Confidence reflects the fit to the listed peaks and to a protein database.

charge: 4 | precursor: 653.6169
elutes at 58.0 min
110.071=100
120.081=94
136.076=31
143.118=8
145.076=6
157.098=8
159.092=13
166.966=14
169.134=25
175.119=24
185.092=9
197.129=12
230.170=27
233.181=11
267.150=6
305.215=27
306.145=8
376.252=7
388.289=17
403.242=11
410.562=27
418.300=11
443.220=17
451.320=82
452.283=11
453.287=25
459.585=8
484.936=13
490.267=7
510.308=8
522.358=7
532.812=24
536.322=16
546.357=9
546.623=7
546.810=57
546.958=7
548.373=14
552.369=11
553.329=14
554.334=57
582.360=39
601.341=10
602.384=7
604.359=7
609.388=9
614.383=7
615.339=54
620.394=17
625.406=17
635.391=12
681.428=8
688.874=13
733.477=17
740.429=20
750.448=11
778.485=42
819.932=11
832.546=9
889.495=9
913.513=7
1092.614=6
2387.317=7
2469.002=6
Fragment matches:
y1 +K[TMTpro]: 451.320
y2 +M: 582.360
y3 +V: 681.428
y4 +P: 778.485
b6²⁺: 490.267
b7 +L: 1092.614
b7²⁺: 546.810
b8²⁺ +H: 615.339
b8³⁺: 410.562
b9²⁺ +F: 688.874
b9³⁺: 459.585
b11³⁺ +FN: 546.623
int PV-CO: 169.134
int PV: 197.129
immonium H: 110.071
immonium F: 120.081
tag ion: 305.215
b11³⁺ M+1: 546.958
Sequence: [TMTpro]-QDRFAGLHFFNPVPVMK[TMTpro] (0.99)
Elemental formula: C110[13C]14H189N27[15N]4O28S; Mass error: -0.2 ppm; Share of listed intensity explained: 50%; Bond coverage: 9 of 16; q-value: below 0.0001; Taxon: Homo sapiens; Measured neutral mass: 2610.438 Da

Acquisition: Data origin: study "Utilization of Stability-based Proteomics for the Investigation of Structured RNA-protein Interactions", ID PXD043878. The sample was taken from Homo sapiens. Sample details: strain: LNCaP; material: nuclear lysate. Proteins were cut into peptides with trypsin. The peptide ions were fragmented by HCD; the mass spectrometer was Orbitrap Exploris 480.